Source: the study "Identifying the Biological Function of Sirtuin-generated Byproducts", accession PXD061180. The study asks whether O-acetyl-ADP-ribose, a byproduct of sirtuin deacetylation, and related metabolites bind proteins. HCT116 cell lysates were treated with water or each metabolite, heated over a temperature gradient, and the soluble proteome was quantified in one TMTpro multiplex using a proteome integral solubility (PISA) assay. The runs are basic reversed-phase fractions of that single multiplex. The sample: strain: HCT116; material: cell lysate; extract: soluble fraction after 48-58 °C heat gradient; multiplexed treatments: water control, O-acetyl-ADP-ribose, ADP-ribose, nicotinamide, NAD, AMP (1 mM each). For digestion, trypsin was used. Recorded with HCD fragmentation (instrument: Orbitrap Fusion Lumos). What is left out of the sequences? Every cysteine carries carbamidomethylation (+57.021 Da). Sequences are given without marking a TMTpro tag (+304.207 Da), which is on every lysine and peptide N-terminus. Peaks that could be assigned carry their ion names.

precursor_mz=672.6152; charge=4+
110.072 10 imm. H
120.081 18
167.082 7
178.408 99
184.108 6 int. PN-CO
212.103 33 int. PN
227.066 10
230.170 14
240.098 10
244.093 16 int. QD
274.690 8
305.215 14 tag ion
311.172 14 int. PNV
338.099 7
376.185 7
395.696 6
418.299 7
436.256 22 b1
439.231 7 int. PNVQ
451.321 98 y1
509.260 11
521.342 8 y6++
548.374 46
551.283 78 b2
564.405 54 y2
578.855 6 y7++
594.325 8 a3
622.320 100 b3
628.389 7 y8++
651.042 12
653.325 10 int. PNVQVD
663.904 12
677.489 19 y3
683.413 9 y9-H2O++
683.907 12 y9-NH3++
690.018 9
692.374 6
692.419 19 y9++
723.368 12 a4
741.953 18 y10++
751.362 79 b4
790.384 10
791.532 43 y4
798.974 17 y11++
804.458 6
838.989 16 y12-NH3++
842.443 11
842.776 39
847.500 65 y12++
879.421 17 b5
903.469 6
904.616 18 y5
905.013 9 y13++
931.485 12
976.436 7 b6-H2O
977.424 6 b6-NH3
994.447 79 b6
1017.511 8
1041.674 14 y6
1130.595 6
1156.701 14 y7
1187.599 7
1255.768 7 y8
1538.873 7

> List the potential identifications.
MDAEQDPNVQVDHLNLLK
ID confidence: 0.99

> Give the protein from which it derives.
Nucleobindin-1 (NUCB1, Q02818), residues 119 to 136.

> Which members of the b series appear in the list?
b1, b2, b3, b4, b5 and b6.

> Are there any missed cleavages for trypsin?
Missed sites: 0.